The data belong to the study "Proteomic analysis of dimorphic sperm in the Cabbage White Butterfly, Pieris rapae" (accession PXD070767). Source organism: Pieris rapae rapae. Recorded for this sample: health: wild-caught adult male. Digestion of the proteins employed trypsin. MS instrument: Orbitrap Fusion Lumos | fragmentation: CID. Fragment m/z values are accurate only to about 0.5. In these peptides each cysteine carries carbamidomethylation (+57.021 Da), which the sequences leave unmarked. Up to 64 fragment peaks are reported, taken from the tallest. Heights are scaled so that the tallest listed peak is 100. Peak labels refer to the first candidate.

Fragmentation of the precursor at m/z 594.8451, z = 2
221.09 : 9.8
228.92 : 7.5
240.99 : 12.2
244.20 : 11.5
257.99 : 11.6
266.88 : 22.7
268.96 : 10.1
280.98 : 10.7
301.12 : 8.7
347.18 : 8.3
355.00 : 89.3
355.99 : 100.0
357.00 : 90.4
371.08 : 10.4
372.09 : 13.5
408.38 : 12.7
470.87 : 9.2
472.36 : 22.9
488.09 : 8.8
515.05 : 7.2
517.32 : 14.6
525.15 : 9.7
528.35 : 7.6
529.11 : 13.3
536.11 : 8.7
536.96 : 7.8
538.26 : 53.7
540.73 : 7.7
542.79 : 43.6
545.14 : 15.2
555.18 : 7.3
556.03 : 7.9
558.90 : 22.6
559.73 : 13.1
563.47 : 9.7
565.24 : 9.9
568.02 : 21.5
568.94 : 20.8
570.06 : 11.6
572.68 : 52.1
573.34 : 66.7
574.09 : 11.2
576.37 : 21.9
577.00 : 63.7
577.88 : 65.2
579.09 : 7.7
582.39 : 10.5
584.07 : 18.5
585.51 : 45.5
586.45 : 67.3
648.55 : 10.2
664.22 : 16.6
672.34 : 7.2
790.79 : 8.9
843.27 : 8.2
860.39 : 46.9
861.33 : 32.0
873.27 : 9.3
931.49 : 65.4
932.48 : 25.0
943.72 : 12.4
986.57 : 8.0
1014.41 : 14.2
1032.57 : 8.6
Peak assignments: y2-NH3 at 228.92; b2-NH3 at 240.99; b2 at 257.99; a3 at 301.12; y5 at 517.32; b5 at 525.15; parent-H2O^2+ at 585.51; y6 at 664.22; b6 at 672.34; y8 at 860.39; y8 isotope at 861.33; y9 at 931.49; y9 isotope at 932.48; b10 at 1014.41
Best hit: TRAPVFSLAAR (very high)
PTMs: none | Formula: C53H89N17O14 | Calculated mass: 1187.6775 Da | Precursor error: -1.5 ppm | Explained intensity: 21% | Cleavages seen: 5 of 10 | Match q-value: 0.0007 | Stretches of unproven order: T1-R2, P4-V5, S7-A10